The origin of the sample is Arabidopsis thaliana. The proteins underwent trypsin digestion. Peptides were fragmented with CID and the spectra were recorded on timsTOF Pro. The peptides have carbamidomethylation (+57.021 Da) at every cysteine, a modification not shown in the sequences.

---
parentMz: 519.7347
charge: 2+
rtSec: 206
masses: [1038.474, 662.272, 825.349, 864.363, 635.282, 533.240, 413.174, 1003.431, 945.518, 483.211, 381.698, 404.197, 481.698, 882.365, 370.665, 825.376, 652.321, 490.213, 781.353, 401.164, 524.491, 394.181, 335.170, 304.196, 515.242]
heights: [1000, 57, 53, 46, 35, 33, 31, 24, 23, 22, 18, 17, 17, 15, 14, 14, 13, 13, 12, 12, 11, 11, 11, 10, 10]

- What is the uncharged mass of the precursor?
  First m/z − 1.00728, then × 2: 1037.455 Da.

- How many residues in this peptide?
  Its length is 8 residues.

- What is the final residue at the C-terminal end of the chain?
  Arginine (R)

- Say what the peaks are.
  {"y3": 404.197, "y4": 533.240, "y5": 662.272, "y6": 825.349, "y6^2+": 413.174, "b5": 635.282, "b7": 864.363, "p": 1038.474}

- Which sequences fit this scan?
  GRYEENDR, probability 99%

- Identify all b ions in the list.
  b5 and b7.